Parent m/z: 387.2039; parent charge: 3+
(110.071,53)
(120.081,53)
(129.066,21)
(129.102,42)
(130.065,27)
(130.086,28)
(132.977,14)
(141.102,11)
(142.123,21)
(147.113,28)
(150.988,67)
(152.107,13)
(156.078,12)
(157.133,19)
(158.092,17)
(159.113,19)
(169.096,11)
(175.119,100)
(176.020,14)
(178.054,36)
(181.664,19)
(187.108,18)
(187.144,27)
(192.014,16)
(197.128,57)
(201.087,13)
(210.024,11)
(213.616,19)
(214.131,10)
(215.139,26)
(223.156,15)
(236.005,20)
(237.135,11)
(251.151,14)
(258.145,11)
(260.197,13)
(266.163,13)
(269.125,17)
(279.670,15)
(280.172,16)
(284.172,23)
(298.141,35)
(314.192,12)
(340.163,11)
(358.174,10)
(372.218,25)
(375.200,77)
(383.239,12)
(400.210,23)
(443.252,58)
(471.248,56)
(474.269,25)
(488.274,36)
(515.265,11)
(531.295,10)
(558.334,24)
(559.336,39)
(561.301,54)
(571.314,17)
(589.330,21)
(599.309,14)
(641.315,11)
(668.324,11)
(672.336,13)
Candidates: {"RGWAQSVAER": "99%"}
Modifications: none | Chemical formula: C49H78N18O15 | Precursor mass error: +0.4 ppm | Share of listed intensity explained: 33% | Backbone bonds with an ion: 7 of 9 | Protein: Probable transcriptional regulatory protein (Rv2989, O53238) | Protein's organism: Mycobacterium tuberculosis | Precursor neutral mass: 1158.590 Da | Stretches of unproven order: R1-G2, A8-E9
Peak identities: y1-NH3 (158.092) | y1 (175.119) | b2 (214.131) | internal SVA (258.145) | y3-NH3 (358.174) | a3 (372.218) | y3 (375.200) | b3 (400.210) | a4 (443.252) | b4 (471.248) | y4 (474.269) | y5 (561.301) | a5 (571.314) | b5 (599.309) | b6-H2O (668.324) | y6-NH3 (672.336)

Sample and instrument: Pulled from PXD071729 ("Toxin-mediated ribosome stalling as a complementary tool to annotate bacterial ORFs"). The sample comes from Mycobacterium tuberculosis H37Rv. Proteins were proteolysed with trypsin. The peptides were measured on Orbitrap Eclipse.